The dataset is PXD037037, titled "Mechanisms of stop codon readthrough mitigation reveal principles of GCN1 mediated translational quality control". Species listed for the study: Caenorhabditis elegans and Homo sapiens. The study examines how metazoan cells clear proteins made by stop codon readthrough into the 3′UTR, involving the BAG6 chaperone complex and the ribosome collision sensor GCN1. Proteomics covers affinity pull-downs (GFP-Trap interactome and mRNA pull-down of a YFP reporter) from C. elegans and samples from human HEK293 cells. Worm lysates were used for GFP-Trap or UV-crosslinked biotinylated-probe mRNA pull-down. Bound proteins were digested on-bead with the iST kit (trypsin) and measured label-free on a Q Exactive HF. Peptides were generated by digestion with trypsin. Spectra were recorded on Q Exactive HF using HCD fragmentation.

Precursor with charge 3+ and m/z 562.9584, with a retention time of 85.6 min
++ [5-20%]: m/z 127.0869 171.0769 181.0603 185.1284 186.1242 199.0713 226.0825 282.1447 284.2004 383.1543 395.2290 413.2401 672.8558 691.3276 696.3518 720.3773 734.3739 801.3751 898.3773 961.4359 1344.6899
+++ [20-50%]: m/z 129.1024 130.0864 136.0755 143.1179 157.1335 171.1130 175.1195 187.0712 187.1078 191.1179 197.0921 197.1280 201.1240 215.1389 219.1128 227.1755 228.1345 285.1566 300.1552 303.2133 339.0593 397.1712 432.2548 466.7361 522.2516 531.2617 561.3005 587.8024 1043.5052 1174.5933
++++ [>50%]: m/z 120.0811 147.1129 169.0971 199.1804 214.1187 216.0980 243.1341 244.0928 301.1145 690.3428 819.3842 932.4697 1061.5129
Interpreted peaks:
y7: 932.4697
y8: 1061.5129
y6: 819.3842
int NE: 244.0928
int LE: 243.1341
int NEG: 301.1145
y5: 690.3428
int NE-CO: 216.0980
y1: 147.1129
b2: 214.1187
int LL-CO: 199.1804
y9: 1174.5933
int EGL: 300.1552
y1-H2O: 129.1024
y9++: 587.8024
int LE-CO: 215.1389
int GL: 171.1130
b2-NH3: 197.0921
int GL-CO: 143.1179
y4: 561.3005
int EG: 187.0712
y1-NH3: 130.0864
y3: 432.2548
y2: 303.2133
int LL: 227.1755
y8-H2O++: 522.2516
y8++: 531.2617
y8-H2O: 1043.5052
y7++: 466.7361
a2: 186.1242
y11++: 672.8558
b4-NH3: 383.1543
int NE-H2O: 226.0825
y6-H2O: 801.3751
y11: 1344.6899
int EGLL: 413.2401
int EGL-H2O: 282.1447
Candidates, best first: {"VNEGLLELEEEERK": "high"}
Mods: none; Elemental formula: C71H119N19O28; Bonds covered: 11 of 13; Protein: WD repeat-containing protein 46 (wdr-46, Q19873); Protein positions: 493-506; Precursor neutral mass: 1685.853 Da; Order taken from the database: V1-N2, G4-L5